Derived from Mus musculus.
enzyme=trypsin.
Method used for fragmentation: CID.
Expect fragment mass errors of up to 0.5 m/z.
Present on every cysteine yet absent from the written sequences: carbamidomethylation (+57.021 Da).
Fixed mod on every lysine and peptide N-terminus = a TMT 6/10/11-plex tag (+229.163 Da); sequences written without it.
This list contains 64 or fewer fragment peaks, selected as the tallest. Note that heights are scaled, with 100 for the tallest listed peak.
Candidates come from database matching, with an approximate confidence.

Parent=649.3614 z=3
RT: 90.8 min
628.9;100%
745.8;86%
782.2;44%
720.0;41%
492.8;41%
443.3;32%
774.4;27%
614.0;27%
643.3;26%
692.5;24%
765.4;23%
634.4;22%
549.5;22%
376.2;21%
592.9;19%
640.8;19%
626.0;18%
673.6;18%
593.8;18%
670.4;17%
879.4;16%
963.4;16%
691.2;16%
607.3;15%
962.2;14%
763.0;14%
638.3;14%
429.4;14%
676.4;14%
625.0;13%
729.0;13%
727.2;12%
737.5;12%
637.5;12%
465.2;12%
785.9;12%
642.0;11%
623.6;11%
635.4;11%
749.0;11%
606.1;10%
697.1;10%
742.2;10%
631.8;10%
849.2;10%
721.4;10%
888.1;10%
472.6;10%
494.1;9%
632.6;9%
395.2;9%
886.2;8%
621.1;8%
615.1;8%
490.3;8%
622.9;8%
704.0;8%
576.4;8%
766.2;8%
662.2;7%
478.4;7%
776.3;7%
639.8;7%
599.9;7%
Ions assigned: {"y6": 720.0, "b8(2+)": 492.8, "b7(2+)": 443.3, "b10(2+)": 614.0, "parent-H2O(3+)": 643.3, "b11(2+)": 670.4, "b5": 691.2, "y5": 607.3, "y7": 849.2, "y13(2+)": 721.4, "y4": 494.1, "y3": 395.2, "b4": 576.4, "b13(2+)": 776.3, "y10(2+)": 599.9}
Best match: GAFADGHVLELLVGYR
Chance of being right: 99%
Competing matches: n/a
Formula: C87[13C]4H141N22[15N]O24
Theoretical neutral mass: 1945.0624 Da
Precursor error: -0.0 ppm
Bonds covered: 11 of 15
Protein's organism: Mus musculus
Order taken from the database: G1-F3, G14-R16